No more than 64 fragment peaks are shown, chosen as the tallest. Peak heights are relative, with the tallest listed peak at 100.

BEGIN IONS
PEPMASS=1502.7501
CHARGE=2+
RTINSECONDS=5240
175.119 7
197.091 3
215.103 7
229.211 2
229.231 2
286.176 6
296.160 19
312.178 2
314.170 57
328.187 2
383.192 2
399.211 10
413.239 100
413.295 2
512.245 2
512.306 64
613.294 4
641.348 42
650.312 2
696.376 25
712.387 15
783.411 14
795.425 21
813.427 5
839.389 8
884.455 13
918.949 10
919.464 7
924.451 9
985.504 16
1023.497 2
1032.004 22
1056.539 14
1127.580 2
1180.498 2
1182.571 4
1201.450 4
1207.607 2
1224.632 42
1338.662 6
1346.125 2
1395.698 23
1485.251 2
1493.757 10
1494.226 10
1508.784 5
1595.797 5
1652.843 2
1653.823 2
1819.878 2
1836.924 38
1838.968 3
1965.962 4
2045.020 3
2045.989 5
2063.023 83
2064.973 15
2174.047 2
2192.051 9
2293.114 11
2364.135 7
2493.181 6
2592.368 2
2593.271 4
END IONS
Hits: {"(ac)-ATVVVEATEPEPSGSIGNPAATTSPSLSHR": 0.99}
Mods: acetylation on the N-terminus
Mass error: +2.4 ppm
Intensity explained: 88%
Cleavages seen: 26 of 29
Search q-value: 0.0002
Residues whose order the peaks leave open: A1-T2, P12-S13, P25-S26
Fragment matches:
175.119 y1
197.091 b2-18
215.103 b2
286.176 a3
296.160 b3-18
312.178 y2
314.170 b3
328.187 internal-VVE
399.211 y3
413.239 b4
512.306 b5
641.348 b6
696.376 y6
712.387 b7
783.411 y7
795.425 b8-18
813.427 b8
884.455 y8
985.504 y9
1023.497 y21-17^2
1032.004 y21^2
1056.539 y10
1127.580 y11
1182.571 y24^2
1207.607 y12-17
1224.632 y12
1338.662 y13
1395.698 y14
1494.226 p-17^2
1508.784 y15
1595.797 y16
1652.843 y17
1819.878 y19-17
1836.924 y19
1965.962 y20
2045.020 y21-18
2045.989 y21-17
2063.023 y21
2174.047 y22-18
2192.051 y22
2293.114 y23
2364.135 y24
2493.181 b26

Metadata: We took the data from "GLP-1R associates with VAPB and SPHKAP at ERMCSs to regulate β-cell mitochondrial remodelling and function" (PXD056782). Sample source (organism): Rattus norvegicus. The proteins had been digested by trypsin. The mass spectrometer used was Q Exactive, with HCD as the fragmentation method.